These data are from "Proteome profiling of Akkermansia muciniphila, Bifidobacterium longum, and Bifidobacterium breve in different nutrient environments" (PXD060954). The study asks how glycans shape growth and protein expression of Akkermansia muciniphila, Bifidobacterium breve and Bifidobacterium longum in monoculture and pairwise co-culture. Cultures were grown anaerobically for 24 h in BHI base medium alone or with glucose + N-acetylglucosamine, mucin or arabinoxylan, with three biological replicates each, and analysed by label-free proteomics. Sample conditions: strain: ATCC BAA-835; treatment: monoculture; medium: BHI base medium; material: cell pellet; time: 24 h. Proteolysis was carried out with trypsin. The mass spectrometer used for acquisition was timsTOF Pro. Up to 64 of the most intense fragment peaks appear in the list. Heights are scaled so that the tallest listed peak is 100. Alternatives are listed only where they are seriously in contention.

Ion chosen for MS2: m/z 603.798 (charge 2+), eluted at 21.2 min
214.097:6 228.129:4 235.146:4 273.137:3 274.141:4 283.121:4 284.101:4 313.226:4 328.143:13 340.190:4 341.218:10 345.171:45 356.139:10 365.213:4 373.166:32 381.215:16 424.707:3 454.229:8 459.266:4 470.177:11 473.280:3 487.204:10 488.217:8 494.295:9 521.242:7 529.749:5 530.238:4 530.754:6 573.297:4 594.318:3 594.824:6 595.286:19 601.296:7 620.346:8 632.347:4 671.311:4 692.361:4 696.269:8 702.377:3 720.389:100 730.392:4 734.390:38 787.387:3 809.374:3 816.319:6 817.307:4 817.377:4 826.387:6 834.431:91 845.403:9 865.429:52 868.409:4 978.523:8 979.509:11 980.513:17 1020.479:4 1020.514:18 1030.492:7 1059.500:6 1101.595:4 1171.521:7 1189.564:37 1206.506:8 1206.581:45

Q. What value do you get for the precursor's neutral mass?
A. M = (m/z − 1.00728) × 2 = 1205.581 Da.

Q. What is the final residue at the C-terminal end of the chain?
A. K, that is, lysine.

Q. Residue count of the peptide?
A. Number of residues: 9.

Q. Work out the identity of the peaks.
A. 381.215 -> y3; 494.295 -> y4; 720.389 -> y6; 834.431 -> y7; 1020.514 -> y8; 373.166 -> b2; 487.204 -> b3; 826.387 -> b6; 702.377 -> y6-H2O; 470.177 -> b3-NH3; 696.269 -> b5-NH3; 345.171 -> a2; 595.286 -> precursor-NH3^2+; 454.229 -> internal-NPEL

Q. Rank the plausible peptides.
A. WWNPELFSK
Confidence: 99%
Next best: none
Likely co-fragmented peptide: NLIMNFQGLR (2+), giving 341.218 -> b3; 473.280 -> y4; 620.346 -> y5; 734.390 -> y6; 865.429 -> y7